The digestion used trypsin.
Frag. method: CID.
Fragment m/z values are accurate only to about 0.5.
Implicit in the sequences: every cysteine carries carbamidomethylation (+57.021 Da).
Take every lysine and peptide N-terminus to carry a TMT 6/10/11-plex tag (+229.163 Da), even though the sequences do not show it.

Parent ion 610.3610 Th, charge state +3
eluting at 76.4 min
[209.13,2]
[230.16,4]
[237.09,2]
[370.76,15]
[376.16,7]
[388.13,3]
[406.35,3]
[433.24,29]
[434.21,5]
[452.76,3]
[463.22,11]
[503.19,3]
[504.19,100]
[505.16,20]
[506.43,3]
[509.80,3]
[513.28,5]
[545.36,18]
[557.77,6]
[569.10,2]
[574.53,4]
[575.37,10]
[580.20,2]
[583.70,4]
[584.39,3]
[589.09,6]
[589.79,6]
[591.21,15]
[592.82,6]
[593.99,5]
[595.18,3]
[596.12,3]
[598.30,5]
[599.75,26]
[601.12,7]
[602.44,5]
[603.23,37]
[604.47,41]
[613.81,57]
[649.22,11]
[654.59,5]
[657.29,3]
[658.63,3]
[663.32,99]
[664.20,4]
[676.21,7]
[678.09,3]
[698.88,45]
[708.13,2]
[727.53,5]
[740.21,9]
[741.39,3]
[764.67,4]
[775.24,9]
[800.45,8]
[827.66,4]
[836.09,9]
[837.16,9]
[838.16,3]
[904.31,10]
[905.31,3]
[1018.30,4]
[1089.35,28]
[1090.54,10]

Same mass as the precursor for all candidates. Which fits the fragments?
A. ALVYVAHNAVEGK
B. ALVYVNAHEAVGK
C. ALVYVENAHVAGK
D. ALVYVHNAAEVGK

Candidate C.

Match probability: 99%
Peak labels:
y5^2 370.76
y1 376.16
y6^2 406.35
y2 433.24
y2 M+1 434.21
b6^2 452.76
y7^2 463.22
y3 504.19
y3 M+1 505.16
b3 513.28
b8^2 545.36
y4 603.23
precursor-H2O^3 604.47
b9^2 613.81
y10^2 658.63
b10^2 663.32
b4 676.21
b11^2 698.88
y11^2 708.13
y5 740.21
y5 M+1 741.39
y12^2 764.67
b5 775.24
b6 904.31
b6 M+1 905.31
b7 1018.30
b8 1089.35
b8 M+1 1090.54